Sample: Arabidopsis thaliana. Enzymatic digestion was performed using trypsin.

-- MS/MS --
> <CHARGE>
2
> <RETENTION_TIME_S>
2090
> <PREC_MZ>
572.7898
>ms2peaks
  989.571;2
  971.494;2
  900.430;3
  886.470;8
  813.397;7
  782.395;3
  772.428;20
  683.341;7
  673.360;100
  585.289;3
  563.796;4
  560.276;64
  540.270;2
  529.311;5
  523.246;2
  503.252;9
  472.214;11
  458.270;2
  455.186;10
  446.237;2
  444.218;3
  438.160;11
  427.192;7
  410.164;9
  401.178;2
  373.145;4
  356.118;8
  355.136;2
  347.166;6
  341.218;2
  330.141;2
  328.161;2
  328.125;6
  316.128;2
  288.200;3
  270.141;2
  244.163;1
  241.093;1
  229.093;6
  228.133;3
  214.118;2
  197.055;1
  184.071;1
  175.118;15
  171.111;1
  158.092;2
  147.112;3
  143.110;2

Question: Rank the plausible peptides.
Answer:
  GSNNVLGGVGDR, 0.99

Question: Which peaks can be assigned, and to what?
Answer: {"y1": 175.118, "y3": 347.166, "y4": 446.237, "y5": 503.252, "y6": 560.276, "y7": 673.360, "y8": 772.428, "y9": 886.470, "b4": 373.145, "b5": 472.214, "y1-NH3": 158.092, "y3-NH3": 330.141, "b3-H2O": 241.093, "b4-H2O": 355.136, "b4-NH3": 356.118, "b5-NH3": 455.186, "a5": 444.218, "int(LG)": 171.111, "int(NV)": 214.118, "int(LGG)": 228.133, "int(NN)": 229.093, "int(NNV)": 328.161}

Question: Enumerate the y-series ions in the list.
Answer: y1, y3, y4, y5, y6, y7, y8 and y9.

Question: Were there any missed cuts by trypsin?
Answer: None were missed.

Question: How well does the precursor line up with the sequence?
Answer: Using the theoretical m/z of 572.7889, one obtains an error of +1.6 ppm.

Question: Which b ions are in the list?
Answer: b4 and b5.